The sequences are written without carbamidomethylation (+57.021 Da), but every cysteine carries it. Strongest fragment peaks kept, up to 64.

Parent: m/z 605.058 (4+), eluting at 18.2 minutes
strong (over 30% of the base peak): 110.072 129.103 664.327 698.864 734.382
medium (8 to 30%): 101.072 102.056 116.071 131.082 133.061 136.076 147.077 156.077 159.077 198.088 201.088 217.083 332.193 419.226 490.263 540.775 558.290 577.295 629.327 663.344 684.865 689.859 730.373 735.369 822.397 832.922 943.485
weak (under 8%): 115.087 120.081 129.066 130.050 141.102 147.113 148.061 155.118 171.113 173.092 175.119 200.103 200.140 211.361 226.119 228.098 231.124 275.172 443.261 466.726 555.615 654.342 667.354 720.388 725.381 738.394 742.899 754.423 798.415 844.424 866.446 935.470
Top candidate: KATAADATPSRPASAAQSASSASGGAK
Probability: 99%
PTMs: none; Molecular formula: C97H165N33O39; Calculated monoisotopic mass: 2416.1942 Da; Cleavages seen: 17 of 26; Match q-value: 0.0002; Taxon: Macrostomum lignano; Neutral mass: 2416.203 Da; Order taken from the database: K1-A2, T3-A5, P9-S14, G25-A26
Peaks accounted for:
ion	m/z
immonium Q	101.072
internal GA	129.066
y1-H2O	129.103
internal AS-CO	131.082
y1	147.113
internal AS	159.077
internal AT	173.092
internal AQ	200.103
b2	200.140
y3	275.172
y4	332.193
y5	419.226
b5	443.261
y11-H2O 2+	466.726
y6	490.263
b6	558.290
y7	577.295
b7	629.327
b14-H2O 2+	654.342
b14 2+	663.344
y8	664.327
b15-H2O 2+	689.859
b15 2+	698.864
b16-H2O 2+	725.381
b8	730.373
b16 2+	734.382
y9	735.369
b17 2+	798.415
y10	822.397
b18-H2O 2+	832.922
y19 2+	844.424

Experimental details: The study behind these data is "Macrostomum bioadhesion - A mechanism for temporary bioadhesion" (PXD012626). Species: Macrostomum lignano. The study identifies the proteins behind temporary adhesion in the flatworm Macrostomum lignano. Adhesive footprints from intact and tail-amputated worms, deglycosylated tail tissue, and lectin PNA pull-downs with blocked-lectin controls were analysed by LC-MS/MS after digestion with different proteases. The sample: strain: DV1; material: tail tissue; extract: deglycosylated. Enzyme used for proteolysis: Lys-N. The peptide ions were fragmented by HCD; the mass spectrometer was Q Exactive.